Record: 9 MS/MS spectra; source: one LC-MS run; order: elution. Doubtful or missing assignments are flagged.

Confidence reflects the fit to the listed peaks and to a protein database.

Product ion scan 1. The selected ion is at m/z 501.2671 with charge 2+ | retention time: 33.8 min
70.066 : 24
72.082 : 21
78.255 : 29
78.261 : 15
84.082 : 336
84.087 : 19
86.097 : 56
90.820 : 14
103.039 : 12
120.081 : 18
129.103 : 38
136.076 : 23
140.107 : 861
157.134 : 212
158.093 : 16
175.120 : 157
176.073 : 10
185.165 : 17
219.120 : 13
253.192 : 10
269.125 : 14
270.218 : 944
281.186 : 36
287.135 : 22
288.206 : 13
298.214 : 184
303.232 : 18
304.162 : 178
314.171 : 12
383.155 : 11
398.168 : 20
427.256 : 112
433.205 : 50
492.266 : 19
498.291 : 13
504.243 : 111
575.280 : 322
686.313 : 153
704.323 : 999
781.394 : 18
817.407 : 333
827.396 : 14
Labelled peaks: {"86.097": "imm(L/I)", "157.134": "a1", "158.093": "y1-NH3", "175.120": "y1", "270.218": "a2", "281.186": "b2-NH3", "287.135": "y2-NH3", "298.214": "b2", "304.162": "y2", "314.171": "int LEA", "427.256": "b3", "433.205": "y3", "492.266": "p-H2O²⁺", "498.291": "b4", "504.243": "y4", "575.280": "y5", "686.313": "y6-H2O", "704.323": "y6", "817.407": "y7"}
Proposed peptide: K(prop)LEAAEER
Conf.: probable
Alternatives: none
Calculated mass: 1000.5189 Da | Matched intensity: 72% | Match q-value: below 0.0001 | Order not shown by the fragments: none

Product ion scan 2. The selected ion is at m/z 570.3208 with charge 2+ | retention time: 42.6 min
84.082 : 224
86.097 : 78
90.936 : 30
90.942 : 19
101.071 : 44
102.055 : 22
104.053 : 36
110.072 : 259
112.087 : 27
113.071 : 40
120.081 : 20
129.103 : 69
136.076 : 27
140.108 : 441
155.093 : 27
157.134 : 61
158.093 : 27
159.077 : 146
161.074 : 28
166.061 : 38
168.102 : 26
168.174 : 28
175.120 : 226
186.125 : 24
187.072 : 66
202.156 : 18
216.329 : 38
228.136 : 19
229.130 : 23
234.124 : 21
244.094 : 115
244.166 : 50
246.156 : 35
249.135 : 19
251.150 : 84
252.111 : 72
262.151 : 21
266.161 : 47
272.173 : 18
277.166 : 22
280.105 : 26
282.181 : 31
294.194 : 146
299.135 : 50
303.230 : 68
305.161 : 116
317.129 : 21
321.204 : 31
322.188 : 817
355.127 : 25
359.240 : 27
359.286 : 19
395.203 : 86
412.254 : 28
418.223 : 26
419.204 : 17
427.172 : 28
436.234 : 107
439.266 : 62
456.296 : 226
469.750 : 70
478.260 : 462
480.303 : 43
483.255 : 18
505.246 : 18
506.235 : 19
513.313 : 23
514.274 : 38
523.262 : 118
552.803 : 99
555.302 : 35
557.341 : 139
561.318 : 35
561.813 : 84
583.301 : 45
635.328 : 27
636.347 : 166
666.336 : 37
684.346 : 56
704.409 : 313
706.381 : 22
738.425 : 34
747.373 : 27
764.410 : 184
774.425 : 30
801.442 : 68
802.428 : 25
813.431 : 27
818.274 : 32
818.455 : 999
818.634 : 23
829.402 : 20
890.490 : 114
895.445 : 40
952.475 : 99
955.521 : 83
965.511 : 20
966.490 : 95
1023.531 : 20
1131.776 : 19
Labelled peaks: {"86.097": "imm(L/I)", "110.072": "imm(H)", "112.087": "imm(R-NH3)", "120.081": "imm(F)", "157.134": "a1", "158.093": "y1-NH3", "175.120": "y1", "229.130": "y2-NH3", "246.156": "y2", "252.111": "int HN", "282.181": "int PLA", "294.194": "a2", "305.161": "b2-NH3", "322.188": "b2", "359.240": "y3", "418.223": "b3-H2O", "419.204": "b3-NH3", "436.234": "b3", "439.266": "y4-NH3", "456.296": "y4", "469.750": "y8-NH3²⁺", "478.260": "y8²⁺", "555.302": "a4", "557.341": "y5", "561.318": "p-H2O²⁺", "561.813": "p-NH3²⁺", "583.301": "b4", "666.336": "b5-H2O", "684.346": "b5", "704.409": "y6", "818.455": "y7", "955.521": "y8", "965.511": "b8"}
Proposed peptide: K(prop)HNFTPLAR
Conf.: probable
Alternatives: none
Calculated mass: 1138.6247 Da | Matched intensity: 57% | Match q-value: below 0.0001 | Taxon: Homo sapiens | Order not shown by the fragments: none

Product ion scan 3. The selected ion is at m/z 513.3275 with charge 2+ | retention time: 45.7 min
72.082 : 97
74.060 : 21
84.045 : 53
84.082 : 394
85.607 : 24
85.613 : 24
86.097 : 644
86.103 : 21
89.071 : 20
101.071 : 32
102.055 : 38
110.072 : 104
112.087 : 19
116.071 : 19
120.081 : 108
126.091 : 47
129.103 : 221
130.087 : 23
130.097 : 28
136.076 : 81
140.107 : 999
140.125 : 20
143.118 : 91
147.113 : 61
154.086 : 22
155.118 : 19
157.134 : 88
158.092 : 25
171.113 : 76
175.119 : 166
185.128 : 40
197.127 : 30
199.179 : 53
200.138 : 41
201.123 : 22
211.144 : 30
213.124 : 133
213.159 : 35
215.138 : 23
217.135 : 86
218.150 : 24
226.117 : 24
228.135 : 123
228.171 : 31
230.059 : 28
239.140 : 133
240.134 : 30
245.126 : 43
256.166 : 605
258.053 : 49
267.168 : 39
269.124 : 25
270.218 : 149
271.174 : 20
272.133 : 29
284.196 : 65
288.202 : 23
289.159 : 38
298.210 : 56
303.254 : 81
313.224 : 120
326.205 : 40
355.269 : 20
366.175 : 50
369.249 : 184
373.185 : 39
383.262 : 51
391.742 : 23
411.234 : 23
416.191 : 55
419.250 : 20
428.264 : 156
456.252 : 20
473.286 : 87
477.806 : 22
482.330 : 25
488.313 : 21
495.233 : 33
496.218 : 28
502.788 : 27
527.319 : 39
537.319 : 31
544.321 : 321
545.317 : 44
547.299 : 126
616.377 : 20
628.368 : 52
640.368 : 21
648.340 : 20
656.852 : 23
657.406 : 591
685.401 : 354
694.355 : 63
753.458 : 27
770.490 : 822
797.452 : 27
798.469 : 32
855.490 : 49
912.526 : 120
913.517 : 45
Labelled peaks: {"86.097": "imm(L/I)", "112.087": "imm(R-NH3)", "158.092": "y1-NH3", "175.119": "y1", "228.171": "a2", "239.140": "b2-NH3", "256.166": "b2", "272.133": "y2-NH3", "289.159": "y2", "369.249": "b3", "456.252": "y3-NH3", "473.286": "y3", "477.806": "y7²⁺", "482.330": "b4", "544.321": "y4", "657.406": "y5", "753.458": "y6-NH3", "770.490": "y6"}
Proposed peptide: AK(prop)LLAK(prop)NR
Conf.: probable
Alternatives: none
Calculated mass: 1024.6393 Da | Matched intensity: 40% | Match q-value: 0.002 | Taxon: Homo sapiens | Order not shown by the fragments: none

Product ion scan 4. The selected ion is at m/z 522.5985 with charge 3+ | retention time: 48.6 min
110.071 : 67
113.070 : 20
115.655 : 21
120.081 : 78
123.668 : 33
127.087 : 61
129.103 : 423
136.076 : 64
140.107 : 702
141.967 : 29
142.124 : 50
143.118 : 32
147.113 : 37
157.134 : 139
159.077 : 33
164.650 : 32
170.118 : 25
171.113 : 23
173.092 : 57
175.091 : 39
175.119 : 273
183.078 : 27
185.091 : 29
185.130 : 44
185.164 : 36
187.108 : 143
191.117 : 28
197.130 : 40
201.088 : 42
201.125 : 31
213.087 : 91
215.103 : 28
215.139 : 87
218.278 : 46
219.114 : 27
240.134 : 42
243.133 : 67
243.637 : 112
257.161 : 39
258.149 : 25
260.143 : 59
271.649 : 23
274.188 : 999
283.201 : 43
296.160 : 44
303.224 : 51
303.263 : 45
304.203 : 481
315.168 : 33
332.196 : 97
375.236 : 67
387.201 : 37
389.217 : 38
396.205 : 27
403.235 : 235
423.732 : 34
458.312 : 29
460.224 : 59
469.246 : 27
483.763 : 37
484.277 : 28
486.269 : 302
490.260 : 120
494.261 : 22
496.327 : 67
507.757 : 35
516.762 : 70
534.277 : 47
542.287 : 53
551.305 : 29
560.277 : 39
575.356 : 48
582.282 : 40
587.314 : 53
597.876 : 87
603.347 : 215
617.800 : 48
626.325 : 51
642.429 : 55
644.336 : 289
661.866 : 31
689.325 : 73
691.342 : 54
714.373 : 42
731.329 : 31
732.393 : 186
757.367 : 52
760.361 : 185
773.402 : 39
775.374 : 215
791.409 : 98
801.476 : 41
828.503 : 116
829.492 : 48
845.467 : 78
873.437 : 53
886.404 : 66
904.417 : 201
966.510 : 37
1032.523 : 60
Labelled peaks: {"120.081": "imm(F)", "157.134": "a1", "159.077": "int GT", "175.119": "y1", "185.091": "int PD-CO", "187.108": "int DV-CO", "191.117": "int FA-CO", "213.087": "int PD", "215.103": "int DV", "219.114": "int FA", "243.637": "y4²⁺", "257.161": "y2-NH3", "260.143": "int MK", "274.188": "y2", "304.203": "a2", "315.168": "b2-NH3", "332.196": "b2", "375.236": "a3", "387.201": "b6-H2O²⁺", "389.217": "y3", "396.205": "b6²⁺", "403.235": "b3", "460.224": "int AMKE", "469.246": "y4-NH3", "486.269": "y4", "507.757": "y9-H2O²⁺", "516.762": "y9²⁺", "534.277": "b4", "582.282": "y10²⁺", "587.314": "y5", "617.800": "y11²⁺", "626.325": "y6-H2O", "644.336": "y6", "691.342": "y12²⁺", "757.367": "y7-H2O", "773.402": "b6-H2O", "775.374": "y7", "791.409": "b6", "886.404": "y8-H2O", "904.417": "y8", "1032.523": "y9"}
Proposed peptide: K(prop)FAMKEMGTPDVR
Conf.: favoured
Alternatives: (prop)-KFAMKEMGTPDVR, outside chance
Taxon: Homo sapiens

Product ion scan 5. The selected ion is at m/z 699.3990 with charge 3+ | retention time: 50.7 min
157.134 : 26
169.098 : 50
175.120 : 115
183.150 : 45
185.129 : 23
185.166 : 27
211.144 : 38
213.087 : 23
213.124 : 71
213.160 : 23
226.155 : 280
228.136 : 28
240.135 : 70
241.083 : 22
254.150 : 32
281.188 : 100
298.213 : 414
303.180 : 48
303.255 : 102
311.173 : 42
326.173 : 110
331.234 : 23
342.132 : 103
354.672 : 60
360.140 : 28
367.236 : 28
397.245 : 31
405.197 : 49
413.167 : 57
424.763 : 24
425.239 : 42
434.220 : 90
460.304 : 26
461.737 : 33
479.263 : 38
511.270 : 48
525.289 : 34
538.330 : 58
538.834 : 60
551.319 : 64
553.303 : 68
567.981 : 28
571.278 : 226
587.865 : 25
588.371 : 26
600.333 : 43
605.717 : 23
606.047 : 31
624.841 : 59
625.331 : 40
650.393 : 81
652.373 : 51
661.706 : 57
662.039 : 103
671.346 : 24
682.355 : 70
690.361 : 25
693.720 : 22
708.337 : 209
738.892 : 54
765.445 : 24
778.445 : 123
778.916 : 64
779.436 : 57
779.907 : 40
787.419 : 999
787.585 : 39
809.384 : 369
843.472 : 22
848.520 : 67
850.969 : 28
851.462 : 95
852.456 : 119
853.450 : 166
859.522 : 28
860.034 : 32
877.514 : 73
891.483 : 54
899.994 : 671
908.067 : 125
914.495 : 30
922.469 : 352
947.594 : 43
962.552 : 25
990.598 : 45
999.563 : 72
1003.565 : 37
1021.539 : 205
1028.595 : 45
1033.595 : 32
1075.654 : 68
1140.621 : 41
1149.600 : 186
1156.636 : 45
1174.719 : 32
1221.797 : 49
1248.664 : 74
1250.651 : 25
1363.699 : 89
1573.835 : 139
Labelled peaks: {"175.120": "y1", "183.150": "int PI-CO", "185.166": "int VI-CO", "211.144": "int PI", "213.160": "int VI", "226.155": "int PK", "228.136": "int VQ", "281.188": "b2-NH3", "298.213": "b2", "303.180": "y2", "326.173": "int PID", "354.672": "y5²⁺", "405.197": "y6²⁺", "424.763": "b7²⁺", "425.239": "int PIDV", "434.220": "y3", "461.737": "y7²⁺", "511.270": "y8²⁺", "538.330": "b9²⁺", "538.834": "b9²⁺ 13C", "551.319": "int PKPID", "553.303": "int PIDVQ", "567.981": "y14³⁺", "571.278": "y4", "587.865": "b10²⁺", "588.371": "b10²⁺ 13C", "600.333": "y15³⁺", "624.841": "y10²⁺", "650.393": "int PKPIDV", "652.373": "int PIDVQV", "661.706": "y16³⁺", "662.039": "y16³⁺ 13C", "682.355": "y11²⁺", "693.720": "p-NH3³⁺", "708.337": "y5", "738.892": "y12²⁺", "787.419": "y13²⁺", "809.384": "y6", "848.520": "b7", "851.462": "y14²⁺", "891.483": "y15-NH3²⁺", "899.994": "y15²⁺", "922.469": "y7", "947.594": "b8", "1021.539": "y8", "1075.654": "b9", "1149.600": "y9", "1174.719": "b10", "1248.664": "y10", "1363.699": "y11", "1573.835": "y13"}
Proposed peptide: LK(prop)PKPIDVQVITHHMQR
Conf.: probable
Alternatives: none
Calculated mass: 2095.1724 Da | Matched intensity: 73% | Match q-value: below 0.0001 | Taxon: Homo sapiens | Order not shown by the fragments: none

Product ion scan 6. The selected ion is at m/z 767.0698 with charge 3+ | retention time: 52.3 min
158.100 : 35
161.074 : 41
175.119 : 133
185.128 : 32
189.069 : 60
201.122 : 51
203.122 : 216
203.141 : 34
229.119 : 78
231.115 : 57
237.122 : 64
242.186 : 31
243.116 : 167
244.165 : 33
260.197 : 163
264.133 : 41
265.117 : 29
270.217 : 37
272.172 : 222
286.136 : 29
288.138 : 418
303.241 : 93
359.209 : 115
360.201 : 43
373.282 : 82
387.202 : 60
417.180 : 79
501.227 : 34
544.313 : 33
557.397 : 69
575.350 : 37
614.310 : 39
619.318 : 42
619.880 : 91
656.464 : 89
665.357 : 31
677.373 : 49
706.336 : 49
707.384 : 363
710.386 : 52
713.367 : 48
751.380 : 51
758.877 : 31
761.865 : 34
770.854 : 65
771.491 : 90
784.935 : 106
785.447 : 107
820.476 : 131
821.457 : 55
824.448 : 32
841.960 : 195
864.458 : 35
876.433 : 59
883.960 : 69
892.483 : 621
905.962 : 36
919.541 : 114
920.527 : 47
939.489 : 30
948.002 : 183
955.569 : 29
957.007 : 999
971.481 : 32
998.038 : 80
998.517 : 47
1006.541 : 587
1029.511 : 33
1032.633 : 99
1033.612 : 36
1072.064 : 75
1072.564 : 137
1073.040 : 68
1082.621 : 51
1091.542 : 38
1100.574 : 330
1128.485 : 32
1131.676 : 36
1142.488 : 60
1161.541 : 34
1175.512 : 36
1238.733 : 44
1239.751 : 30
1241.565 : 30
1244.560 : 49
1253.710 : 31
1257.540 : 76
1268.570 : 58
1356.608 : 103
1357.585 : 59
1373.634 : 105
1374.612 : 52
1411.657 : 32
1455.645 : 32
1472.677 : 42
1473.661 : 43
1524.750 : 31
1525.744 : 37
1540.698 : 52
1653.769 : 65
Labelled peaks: {"161.074": "int GM-CO", "189.069": "int GM", "201.122": "int VE-CO", "203.122": "int MV-CO", "229.119": "int VE", "231.115": "int MV", "242.186": "y2-H2O", "260.197": "y2", "288.138": "b3", "373.282": "y3", "387.202": "b4", "417.180": "int GMVE", "557.397": "y4", "619.880": "y10²⁺", "656.464": "y5", "771.491": "y6", "784.935": "y13²⁺", "841.960": "y14²⁺", "883.960": "y15-NH3²⁺", "892.483": "y15²⁺", "948.002": "y16-H2O²⁺", "957.007": "y16²⁺", "998.038": "y17-NH3²⁺", "1006.541": "y17²⁺", "1072.064": "y18²⁺", "1072.564": "y18²⁺ 13C", "1100.574": "y19²⁺", "1238.733": "y10"}
Proposed peptide: VGMVETNSQDRPVDDVK(prop)IIK
Conf.: probable
Alternatives: none
Calculated mass: 2298.1889 Da | Matched intensity: 54% | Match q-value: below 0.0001 | Taxon: Homo sapiens | Order not shown by the fragments: S8-D10, R11-D14, I19-K20

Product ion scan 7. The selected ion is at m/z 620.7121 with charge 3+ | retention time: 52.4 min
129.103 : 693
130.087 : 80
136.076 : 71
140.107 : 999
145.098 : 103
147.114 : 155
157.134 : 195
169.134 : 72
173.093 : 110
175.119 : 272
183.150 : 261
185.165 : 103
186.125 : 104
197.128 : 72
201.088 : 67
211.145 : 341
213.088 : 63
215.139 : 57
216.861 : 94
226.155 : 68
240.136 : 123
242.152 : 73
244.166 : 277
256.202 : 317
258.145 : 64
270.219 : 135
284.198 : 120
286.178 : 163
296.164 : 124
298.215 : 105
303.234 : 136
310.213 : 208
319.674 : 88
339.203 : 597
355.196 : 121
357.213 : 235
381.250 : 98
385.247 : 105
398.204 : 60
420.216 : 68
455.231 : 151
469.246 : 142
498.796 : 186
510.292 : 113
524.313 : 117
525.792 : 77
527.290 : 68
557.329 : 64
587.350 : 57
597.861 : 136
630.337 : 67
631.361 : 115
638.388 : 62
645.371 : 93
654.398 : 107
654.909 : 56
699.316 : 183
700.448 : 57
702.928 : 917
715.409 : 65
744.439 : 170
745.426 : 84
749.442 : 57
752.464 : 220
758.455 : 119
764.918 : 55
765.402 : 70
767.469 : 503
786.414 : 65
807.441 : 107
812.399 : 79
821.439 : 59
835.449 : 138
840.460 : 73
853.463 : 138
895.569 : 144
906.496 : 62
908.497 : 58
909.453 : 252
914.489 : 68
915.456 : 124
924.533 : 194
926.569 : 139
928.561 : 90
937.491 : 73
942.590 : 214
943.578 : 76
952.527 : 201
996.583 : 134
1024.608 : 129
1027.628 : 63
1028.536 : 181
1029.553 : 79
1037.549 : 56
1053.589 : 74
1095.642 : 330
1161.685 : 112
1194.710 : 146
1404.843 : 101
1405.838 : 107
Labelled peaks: {"129.103": "y1-H2O", "130.087": "y1-NH3", "145.098": "a2", "147.114": "y1", "173.093": "b2", "226.155": "y2-H2O", "244.166": "y2", "284.198": "int LVA", "310.213": "int VPL", "339.203": "b3-H2O", "355.196": "y3-H2O", "357.213": "b3", "381.250": "int K(prop)VP", "385.247": "int TK(prop)V", "510.292": "int PLVAE", "557.329": "y4", "587.350": "b11-NH3²⁺", "597.861": "y10²⁺", "638.388": "int PLVAEK", "654.398": "y11²⁺", "702.928": "y12²⁺", "752.464": "y13²⁺", "767.469": "y6", "895.569": "y7", "1024.608": "y8", "1095.642": "y9", "1194.710": "y10", "1404.843": "y12", "1405.838": "y12 13C"}
Proposed peptide: ATK(prop)VPLVAEKPLK(prop)EPK
Conf.: probable
Alternatives: none
Calculated mass: 1859.1132 Da | Matched intensity: 40% | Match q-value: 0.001 | Taxon: Homo sapiens | Order not shown by the fragments: A1-T2, P11-L12, K13-E14

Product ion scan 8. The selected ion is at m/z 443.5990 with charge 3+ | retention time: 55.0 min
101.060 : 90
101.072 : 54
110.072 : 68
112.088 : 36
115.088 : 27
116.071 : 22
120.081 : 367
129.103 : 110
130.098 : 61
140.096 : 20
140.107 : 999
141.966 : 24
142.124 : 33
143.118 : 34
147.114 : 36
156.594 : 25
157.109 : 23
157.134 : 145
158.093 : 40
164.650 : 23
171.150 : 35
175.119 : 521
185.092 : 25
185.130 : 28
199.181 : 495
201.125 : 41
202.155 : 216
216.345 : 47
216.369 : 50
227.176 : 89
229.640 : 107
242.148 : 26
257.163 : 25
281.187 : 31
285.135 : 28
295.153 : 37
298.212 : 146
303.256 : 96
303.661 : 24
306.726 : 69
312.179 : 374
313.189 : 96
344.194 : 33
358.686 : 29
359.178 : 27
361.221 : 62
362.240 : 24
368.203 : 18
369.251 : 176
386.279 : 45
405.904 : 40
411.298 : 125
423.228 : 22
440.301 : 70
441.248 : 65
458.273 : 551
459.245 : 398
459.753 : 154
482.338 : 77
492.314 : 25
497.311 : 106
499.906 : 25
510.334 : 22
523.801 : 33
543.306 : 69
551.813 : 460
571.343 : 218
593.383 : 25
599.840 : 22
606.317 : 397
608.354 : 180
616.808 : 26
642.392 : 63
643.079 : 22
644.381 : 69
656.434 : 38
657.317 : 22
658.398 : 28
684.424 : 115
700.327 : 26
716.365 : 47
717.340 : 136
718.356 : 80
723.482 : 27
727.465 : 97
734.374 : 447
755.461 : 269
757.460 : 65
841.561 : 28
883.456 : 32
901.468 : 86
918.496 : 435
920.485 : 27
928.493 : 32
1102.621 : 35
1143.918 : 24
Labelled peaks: {"101.072": "imm(Q)", "110.072": "imm(H)", "112.088": "imm(R-NH3)", "120.081": "imm(F)", "156.594": "y2²⁺", "157.109": "y1-H2O", "158.093": "y1-NH3", "175.119": "y1", "199.181": "a2", "227.176": "b2", "285.135": "int FH", "295.153": "y2-NH3", "298.212": "b4²⁺", "303.661": "y4²⁺", "312.179": "y2", "313.189": "int K(prop)Q", "359.178": "y5-NH3²⁺", "362.240": "b5²⁺", "369.251": "int K(prop)K(prop)", "405.904": "y8³⁺", "411.298": "b3", "459.245": "y3", "459.753": "y6²⁺", "482.338": "int LK(prop)K(prop)", "497.311": "int K(prop)K(prop)Q", "543.306": "y7-NH3²⁺", "551.813": "y7²⁺", "599.840": "y8-NH3²⁺", "606.317": "y4", "608.354": "y8²⁺", "644.381": "int K(prop)K(prop)QF", "717.340": "y5-NH3", "723.482": "b5", "734.374": "y5", "901.468": "y6-NH3", "918.496": "y6", "1102.621": "y7"}
Proposed peptide: LLK(prop)K(prop)QFFHR
Conf.: probable
Alternatives: none
Calculated mass: 1327.7765 Da | Matched intensity: 56% | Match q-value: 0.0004 | Taxon: Homo sapiens | Order not shown by the fragments: none

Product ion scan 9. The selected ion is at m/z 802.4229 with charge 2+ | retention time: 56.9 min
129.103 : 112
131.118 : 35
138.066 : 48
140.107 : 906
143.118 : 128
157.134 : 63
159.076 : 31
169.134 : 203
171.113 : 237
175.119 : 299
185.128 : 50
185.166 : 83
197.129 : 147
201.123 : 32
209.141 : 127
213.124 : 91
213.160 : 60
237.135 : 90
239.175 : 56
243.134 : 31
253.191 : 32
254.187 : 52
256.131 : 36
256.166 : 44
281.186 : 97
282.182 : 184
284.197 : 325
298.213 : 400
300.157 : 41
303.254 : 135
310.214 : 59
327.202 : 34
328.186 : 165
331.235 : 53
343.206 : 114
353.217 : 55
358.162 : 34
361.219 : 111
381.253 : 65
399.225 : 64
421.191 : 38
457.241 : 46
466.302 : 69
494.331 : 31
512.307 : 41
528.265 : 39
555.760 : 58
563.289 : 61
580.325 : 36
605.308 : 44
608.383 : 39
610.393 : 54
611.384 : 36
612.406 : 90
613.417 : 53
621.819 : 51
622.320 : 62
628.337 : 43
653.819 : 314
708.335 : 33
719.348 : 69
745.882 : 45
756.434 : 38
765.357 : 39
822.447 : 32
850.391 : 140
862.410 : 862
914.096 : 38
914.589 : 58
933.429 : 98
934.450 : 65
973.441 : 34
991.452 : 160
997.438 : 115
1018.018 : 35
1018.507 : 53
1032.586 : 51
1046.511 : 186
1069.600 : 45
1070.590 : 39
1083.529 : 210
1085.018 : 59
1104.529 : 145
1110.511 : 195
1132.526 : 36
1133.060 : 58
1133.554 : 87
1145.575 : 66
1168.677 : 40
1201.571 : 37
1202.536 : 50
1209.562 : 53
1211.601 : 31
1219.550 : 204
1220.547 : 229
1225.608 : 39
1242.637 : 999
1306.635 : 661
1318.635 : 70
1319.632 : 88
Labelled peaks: {"175.119": "y1", "281.186": "b2-NH3", "298.213": "b2", "310.214": "int PVL", "381.253": "int K(prop)PV", "421.191": "y3", "494.331": "b4", "555.760": "y8²⁺", "605.308": "y4", "621.819": "y10-CH4SO²⁺", "622.320": "y10-CH4SO²⁺ 13C", "653.819": "y10²⁺", "719.348": "y5", "745.882": "y11²⁺", "850.391": "y6", "933.429": "y7-CH4SO", "997.438": "y7", "1046.511": "y8-CH4SO", "1110.511": "y8", "1145.575": "y9-CH4SO", "1242.637": "y10-CH4SO", "1306.635": "y10"}
Proposed peptide: IK(prop)PVLM(ox)MNK(prop)MDR
Conf.: probable
Alternatives: none
Calculated mass: 1602.8296 Da | Matched intensity: 35% | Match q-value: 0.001 | Taxon: Homo sapiens | Order not shown by the fragments: P3-V4, M10-D11

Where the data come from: Sampled organism(s): Homo sapiens. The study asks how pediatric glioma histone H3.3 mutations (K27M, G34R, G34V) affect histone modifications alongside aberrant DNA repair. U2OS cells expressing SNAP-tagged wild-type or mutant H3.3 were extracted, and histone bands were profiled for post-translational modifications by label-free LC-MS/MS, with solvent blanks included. The sample: strain: U2OS; material: cells (histone gel bands from total extract). Protein digestion was performed with trypsin. The fragmentation method was HCD, and the measurements were made on Q Exactive HF.